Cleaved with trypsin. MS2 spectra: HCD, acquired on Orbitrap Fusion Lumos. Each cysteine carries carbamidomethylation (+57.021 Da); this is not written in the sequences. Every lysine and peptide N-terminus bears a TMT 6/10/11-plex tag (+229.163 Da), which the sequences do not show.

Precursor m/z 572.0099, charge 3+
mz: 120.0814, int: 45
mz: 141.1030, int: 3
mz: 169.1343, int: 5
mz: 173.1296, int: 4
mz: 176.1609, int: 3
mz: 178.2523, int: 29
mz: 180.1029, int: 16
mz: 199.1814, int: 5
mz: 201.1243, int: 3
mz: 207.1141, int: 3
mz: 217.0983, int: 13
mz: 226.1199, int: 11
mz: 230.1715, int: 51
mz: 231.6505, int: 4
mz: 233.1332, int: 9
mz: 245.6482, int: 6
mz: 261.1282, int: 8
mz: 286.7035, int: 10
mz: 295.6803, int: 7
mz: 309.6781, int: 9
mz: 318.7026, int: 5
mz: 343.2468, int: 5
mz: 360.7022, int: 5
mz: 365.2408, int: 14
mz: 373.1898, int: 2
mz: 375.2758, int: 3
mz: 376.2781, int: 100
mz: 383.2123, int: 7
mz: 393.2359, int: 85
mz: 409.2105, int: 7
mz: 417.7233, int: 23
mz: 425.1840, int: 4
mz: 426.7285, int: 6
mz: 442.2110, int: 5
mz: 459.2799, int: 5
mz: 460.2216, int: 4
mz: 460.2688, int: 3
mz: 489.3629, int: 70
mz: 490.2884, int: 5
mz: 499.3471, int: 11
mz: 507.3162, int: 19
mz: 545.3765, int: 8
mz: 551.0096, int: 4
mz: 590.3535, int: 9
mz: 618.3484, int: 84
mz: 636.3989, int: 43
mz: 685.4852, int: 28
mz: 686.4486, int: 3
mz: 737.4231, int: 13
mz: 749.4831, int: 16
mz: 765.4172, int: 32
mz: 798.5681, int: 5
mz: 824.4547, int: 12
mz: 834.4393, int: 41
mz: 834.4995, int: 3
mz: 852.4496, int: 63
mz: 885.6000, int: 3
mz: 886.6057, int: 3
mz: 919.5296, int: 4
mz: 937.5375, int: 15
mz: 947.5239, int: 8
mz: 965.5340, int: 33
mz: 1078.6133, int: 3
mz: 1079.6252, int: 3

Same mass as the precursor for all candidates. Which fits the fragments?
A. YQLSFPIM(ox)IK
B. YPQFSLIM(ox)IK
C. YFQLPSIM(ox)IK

B, YPQFSLIM(ox)IK. Matched b and y fragment ions: 8 for A, 12 for B and 8 for C.

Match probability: 0.99
Marked peaks:
120.0814 Imm-F
173.1296 int SL-CO
201.1243 int SL
226.1199 int PQ
230.1715 whole tag
233.1332 int IM(ox)-CO
261.1282 int IM(ox)
286.7035 y_3-CH4SO^2
318.7026 y_3^2
365.2408 a_1
373.1898 int PQF
376.2781 y_1
393.2359 b_1
460.2216 int PQFS
489.3629 y_2
490.2884 b_2
590.3535 a_3
618.3484 b_3
636.3989 y_3
685.4852 y_4-CH4SO
737.4231 a_4
749.4831 y_4
765.4172 b_4
798.5681 y_5-CH4SO
824.4547 a_5
834.4393 b_5-H2O
852.4496 b_5
885.6000 y_6-CH4SO
886.6057 y_6-CH4SO+i
937.5375 a_6
947.5239 b_6-H2O
965.5340 b_6
1078.6133 b_7
1079.6252 b_7+i